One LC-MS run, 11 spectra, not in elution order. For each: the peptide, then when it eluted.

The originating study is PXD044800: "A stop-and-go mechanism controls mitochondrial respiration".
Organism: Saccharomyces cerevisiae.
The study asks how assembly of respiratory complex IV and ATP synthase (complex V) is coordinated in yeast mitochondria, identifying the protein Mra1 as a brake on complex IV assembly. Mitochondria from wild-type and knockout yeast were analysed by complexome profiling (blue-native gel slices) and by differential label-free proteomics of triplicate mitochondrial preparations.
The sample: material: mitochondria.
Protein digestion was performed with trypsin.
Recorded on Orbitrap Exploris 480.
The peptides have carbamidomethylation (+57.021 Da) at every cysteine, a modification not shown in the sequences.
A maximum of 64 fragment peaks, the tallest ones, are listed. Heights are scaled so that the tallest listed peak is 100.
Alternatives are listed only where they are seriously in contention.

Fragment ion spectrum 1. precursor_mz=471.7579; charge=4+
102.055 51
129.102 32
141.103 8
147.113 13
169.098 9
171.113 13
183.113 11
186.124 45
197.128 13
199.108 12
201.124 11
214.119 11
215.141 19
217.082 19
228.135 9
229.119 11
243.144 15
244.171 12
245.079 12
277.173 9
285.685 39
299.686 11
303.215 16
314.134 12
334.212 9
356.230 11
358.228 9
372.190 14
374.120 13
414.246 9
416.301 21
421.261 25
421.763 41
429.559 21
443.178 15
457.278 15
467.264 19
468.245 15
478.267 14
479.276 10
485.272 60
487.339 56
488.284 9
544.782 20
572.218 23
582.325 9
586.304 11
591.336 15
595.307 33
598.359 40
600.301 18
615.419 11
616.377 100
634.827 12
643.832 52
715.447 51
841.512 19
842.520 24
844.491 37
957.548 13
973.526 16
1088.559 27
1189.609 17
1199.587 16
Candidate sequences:
- LNKEIPTDEEVEAIRK | 99%
Peak assignments:
  102.055 imm. E
  129.102 y1-H2O
  147.113 y1
  171.113 internal-PT-CO
  199.108 internal-PT
  201.124 internal-EV-CO
  217.082 internal-TD
  228.135 b2
  229.119 internal-EV
  243.144 b4++
  244.171 y4++
  245.079 internal-DE
  299.686 b5++
  303.215 y2
  314.134 internal-PTD
  356.230 b3
  358.228 y6++
  372.190 internal-NKE
  374.120 internal-DEE
  416.301 y3
  429.559 y11+++
  443.178 internal-PTDE
  457.278 a4
  467.264 b4-H2O
  468.245 b4-NH3
  478.267 y8-H2O++
  485.272 b4
  487.339 y4
  544.782 y9++
  572.218 internal-PTDEE
  586.304 y10-H2O++
  595.307 y10++
  598.359 b5
  616.377 y5
  634.827 b11++
  643.832 y11++
  715.447 y6
  844.491 y7
  973.526 y8
  1088.559 y9
  1189.609 y10
Elution time: 73.9 minutes

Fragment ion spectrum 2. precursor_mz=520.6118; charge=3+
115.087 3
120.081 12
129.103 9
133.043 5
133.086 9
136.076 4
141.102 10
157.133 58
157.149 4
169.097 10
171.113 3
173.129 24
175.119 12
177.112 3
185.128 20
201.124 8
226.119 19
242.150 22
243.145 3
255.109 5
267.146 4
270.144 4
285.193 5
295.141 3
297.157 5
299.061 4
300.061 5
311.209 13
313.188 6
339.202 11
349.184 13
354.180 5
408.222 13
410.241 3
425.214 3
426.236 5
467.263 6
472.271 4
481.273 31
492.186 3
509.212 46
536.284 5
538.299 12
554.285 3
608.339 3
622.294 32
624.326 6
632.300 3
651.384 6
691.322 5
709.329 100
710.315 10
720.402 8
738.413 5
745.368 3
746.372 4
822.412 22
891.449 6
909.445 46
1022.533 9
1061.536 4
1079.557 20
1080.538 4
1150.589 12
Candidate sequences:
- AIGAPAGLSISLCSSR | 99%
Peak assignments:
  133.043 imm. C(cam)
  141.102 internal-AP-CO
  157.133 a2
  169.097 internal-AP
  171.113 internal-IG
  173.129 internal-LS-CO
  175.119 y1
  185.128 b2
  201.124 internal-LS
  226.119 internal-GAP
  242.150 b3
  255.109 y4++
  285.193 a4
  297.157 internal-GAPA
  313.188 b4
  339.202 internal-IGAP
  349.184 y3
  410.241 b5
  426.236 internal-PAGLS
  481.273 b6
  492.186 y4-NH3
  509.212 y4
  538.299 b7
  622.294 y5
  624.326 y12++
  651.384 b8
  691.322 y6-H2O
  709.329 y6
  720.402 b9-H2O
  738.413 b9
  822.412 y7
  909.445 y8
  1022.533 y9
  1061.536 y10-H2O
  1079.557 y10
  1150.589 y11
Elution time: 105.1 minutes

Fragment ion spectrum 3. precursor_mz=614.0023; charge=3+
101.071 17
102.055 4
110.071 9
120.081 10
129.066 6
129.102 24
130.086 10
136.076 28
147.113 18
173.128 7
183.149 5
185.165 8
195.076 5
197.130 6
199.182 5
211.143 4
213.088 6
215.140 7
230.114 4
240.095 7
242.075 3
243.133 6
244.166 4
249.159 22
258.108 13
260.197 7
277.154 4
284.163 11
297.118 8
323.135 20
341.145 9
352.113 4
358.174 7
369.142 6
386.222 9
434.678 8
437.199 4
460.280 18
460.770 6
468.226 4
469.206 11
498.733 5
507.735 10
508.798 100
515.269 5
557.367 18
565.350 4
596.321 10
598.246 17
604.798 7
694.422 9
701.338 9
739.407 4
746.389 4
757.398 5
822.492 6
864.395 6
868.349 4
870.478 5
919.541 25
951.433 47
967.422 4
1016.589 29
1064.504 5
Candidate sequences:
- [Gln->pyro-Glu]-QTQQEILPPQHPLSIK | 99%
Peak assignments:
  101.071 imm. Q
  102.055 imm. E
  110.071 imm. H
  129.102 y1-H2O
  130.086 y1-NH3
  147.113 y1
  183.149 internal-LP-CO
  195.076 b2-H2O
  211.143 internal-LP
  213.088 b2
  215.140 internal-EI-CO
  230.114 internal-TQ
  243.133 internal-EI
  258.108 internal-QE
  260.197 y2
  323.135 b3-H2O
  341.145 b3
  358.174 internal-TQQ
  469.206 b4
  508.798 y9++
  557.367 y5
  598.246 b5
  694.422 y6
  822.492 y7
  919.541 y8
  1016.589 y9
Elution time: 96.8 minutes

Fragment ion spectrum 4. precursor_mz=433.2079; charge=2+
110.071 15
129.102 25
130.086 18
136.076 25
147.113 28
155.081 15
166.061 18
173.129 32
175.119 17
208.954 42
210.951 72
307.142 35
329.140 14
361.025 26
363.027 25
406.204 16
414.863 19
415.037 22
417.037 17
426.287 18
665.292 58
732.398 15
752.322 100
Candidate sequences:
- LSGSDVCK | 99%
Peak assignments:
  129.102 y1-H2O
  130.086 y1-NH3
  147.113 y1
  173.129 a2
  307.142 y2
  406.204 y3
  665.292 y6
  752.322 y7
Elution time: 31.8 minutes

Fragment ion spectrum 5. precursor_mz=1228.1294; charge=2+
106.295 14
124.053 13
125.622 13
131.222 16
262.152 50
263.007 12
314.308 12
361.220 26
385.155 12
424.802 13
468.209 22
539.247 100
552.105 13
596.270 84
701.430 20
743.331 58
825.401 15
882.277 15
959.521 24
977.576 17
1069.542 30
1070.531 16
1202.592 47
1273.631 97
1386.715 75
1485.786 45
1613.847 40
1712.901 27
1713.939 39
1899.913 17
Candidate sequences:
- [Gln->pyro-Glu]-QLENAGFVQVIANEEENLLVSR | 99%
Peak assignments:
  262.152 y2
  361.220 y3
  468.209 b4
  539.247 b5
  596.270 b6
  701.430 y6
  743.331 b7
  959.521 y8
  1069.542 b10
  1070.531 y9-H2O
  1202.592 y10
  1273.631 y11
  1386.715 y12
  1485.786 y13
  1613.847 y14
  1712.901 y15
Elution time: 156.2 minutes

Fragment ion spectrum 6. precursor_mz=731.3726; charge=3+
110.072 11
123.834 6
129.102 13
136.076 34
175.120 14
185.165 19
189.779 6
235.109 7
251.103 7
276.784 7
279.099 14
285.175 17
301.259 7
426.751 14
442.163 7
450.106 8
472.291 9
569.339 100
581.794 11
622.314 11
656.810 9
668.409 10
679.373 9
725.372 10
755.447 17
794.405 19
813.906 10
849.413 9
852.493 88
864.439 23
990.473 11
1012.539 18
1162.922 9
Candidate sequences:
- VIDHTLDEKECPSVPPTVR | 99%
Peak assignments:
  110.072 imm. H
  175.120 y1
  185.165 a2
  285.175 y5++
  426.751 y8++
  472.291 y4
  569.339 y5
  581.794 b10-H2O++
  622.314 y16+++
  668.409 y6
  679.373 b6
  725.372 precursor-H2O+++
  755.447 y7
  794.405 b7
  813.906 y14++
  852.493 y8
  864.439 y15++
  990.473 y17++
  1012.539 y9
Elution time: 70.2 minutes

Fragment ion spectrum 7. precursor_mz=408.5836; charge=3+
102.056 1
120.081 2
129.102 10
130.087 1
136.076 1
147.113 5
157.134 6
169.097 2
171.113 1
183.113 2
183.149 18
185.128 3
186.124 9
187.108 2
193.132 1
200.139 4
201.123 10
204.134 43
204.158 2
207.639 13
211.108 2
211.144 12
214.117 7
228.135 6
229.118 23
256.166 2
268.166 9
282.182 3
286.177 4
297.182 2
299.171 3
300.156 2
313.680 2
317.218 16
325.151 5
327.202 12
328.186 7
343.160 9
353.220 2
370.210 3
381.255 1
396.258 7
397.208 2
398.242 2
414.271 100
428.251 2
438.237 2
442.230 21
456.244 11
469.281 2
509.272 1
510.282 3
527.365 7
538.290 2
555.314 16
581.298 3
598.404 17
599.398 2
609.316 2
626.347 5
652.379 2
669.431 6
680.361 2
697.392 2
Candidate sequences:
- VEVNLAAIPLGK | 99%
Peak assignments:
  102.056 imm. E
  129.102 y1-H2O
  130.087 y1-NH3
  147.113 y1
  157.134 internal-LA-CO
  171.113 internal-LG
  183.149 internal-IP-CO
  185.128 internal-LA
  186.124 y2-H2O
  187.108 y2-NH3
  200.139 internal-NL-CO
  201.123 a2
  204.134 y2
  207.639 y4++
  211.108 b2-H2O
  211.144 internal-IP
  214.117 internal-VN
  228.135 internal-NL
  229.118 b2
  256.166 internal-LAA
  268.166 internal-PLG
  282.182 internal-AIP
  299.171 internal-NLA
  317.218 y3
  325.151 internal-EVN-H2O
  327.202 internal-VNL
  328.186 b3
  343.160 internal-EVN
  353.220 internal-AAIP
  370.210 internal-NLAA
  396.258 y4-H2O
  398.242 internal-VNLA
  414.271 y4
  442.230 b4
  456.244 internal-EVNL
  538.290 b5-NH3
  555.314 b5
  626.347 b6
  669.431 y7
  680.361 b7-NH3
  697.392 b7
Elution time: 109.7 minutes

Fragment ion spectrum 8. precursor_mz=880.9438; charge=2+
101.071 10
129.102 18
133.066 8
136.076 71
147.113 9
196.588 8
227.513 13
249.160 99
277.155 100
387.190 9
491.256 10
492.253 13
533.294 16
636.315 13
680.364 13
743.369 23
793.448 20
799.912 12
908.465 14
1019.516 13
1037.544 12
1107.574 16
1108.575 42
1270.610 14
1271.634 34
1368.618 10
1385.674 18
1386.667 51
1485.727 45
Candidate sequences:
- YLVDYAQDLFKEEK | 99%
Peak assignments:
  101.071 imm. Q
  129.102 y1-H2O
  136.076 imm. Y
  147.113 y1
  249.160 a2
  277.155 b2
  387.190 y3-H2O
  491.256 b4
  533.294 y4
  680.364 y5
  743.369 b12++
  793.448 y6
  908.465 y7
  1019.516 y8-NH3
  1107.574 y9
  1385.674 y11
  1485.727 b12
Elution time: 124.5 minutes

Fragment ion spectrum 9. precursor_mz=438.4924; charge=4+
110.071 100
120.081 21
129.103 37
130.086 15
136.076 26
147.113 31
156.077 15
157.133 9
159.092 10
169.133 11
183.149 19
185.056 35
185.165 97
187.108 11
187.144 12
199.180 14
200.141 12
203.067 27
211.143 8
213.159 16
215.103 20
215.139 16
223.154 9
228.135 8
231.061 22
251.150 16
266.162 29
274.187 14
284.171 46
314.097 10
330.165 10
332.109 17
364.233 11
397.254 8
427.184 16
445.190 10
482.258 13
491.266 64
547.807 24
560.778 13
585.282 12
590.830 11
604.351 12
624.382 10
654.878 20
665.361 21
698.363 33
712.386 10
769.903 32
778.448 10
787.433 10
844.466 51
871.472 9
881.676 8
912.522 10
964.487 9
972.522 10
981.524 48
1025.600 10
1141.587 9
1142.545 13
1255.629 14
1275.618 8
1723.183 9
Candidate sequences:
- IVDDTLIHGYNLIHK | 99%
Peak assignments:
  110.071 imm. H
  129.103 y1-H2O
  130.086 y1-NH3
  136.076 imm. Y
  147.113 y1
  185.165 a2
  187.108 internal-VD-CO
  187.144 internal-TL-CO
  200.141 internal-NL-CO
  203.067 internal-DD-CO
  213.159 b2
  215.103 internal-VD
  215.139 internal-TL
  223.154 internal-IH-CO
  228.135 internal-NL
  231.061 internal-DD
  251.150 internal-IH
  266.162 y2-H2O
  284.171 y2
  314.097 internal-DDT-H2O
  330.165 internal-DTL
  332.109 internal-DDT
  364.233 internal-LIH
  397.254 y3
  445.190 internal-DDTL
  491.266 y8++
  547.807 y9++
  604.351 y10++
  624.382 y5
  654.878 y11++
  712.386 y12++
  769.903 y13++
  844.466 y7
  981.524 y8
Elution time: 100.6 minutes

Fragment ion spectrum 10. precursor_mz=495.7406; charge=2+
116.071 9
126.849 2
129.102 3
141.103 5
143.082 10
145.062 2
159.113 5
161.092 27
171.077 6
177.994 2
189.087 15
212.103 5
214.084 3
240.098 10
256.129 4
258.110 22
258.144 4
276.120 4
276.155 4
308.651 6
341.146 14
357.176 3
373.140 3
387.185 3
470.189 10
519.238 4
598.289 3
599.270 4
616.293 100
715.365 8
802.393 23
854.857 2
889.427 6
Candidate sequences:
- TSSVPNEEK | 99%
Peak assignments:
  129.102 y1-H2O
  161.092 a2
  171.077 b2-H2O
  189.087 b2
  212.103 internal-PN
  258.110 b3-H2O
  258.144 y2-H2O
  276.120 b3
  276.155 y2
  308.651 y5++
  341.146 internal-PNE
  357.176 b4-H2O
  387.185 y3-H2O
  470.189 internal-PNEE
  519.238 y4
  598.289 y5-H2O
  599.270 y5-NH3
  616.293 y5
  715.365 y6
  802.393 y7
  889.427 y8
Elution time: 24.4 minutes

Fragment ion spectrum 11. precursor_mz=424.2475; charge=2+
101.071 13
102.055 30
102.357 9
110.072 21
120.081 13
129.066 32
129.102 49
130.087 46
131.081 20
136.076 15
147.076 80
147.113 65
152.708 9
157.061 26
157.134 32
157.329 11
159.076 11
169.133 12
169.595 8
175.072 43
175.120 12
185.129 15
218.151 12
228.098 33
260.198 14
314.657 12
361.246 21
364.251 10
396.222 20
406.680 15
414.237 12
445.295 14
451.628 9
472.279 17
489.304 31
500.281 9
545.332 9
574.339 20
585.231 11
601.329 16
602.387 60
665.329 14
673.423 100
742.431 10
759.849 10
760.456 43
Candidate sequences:
- SSALQTIK | 99%
Peak assignments:
  101.071 imm. Q
  129.102 y1-H2O
  130.087 y1-NH3
  131.081 internal-SA-CO
  147.076 a2
  147.113 y1
  157.061 b2-H2O
  157.134 internal-AL-CO
  159.076 internal-SA
  175.072 b2
  185.129 internal-AL
  228.098 b3-H2O
  260.198 y2
  361.246 y3
  414.237 internal-ALQT
  472.279 y4-NH3
  489.304 y4
  602.387 y5
  673.423 y6
  760.456 y7
Elution time: 47.4 minutes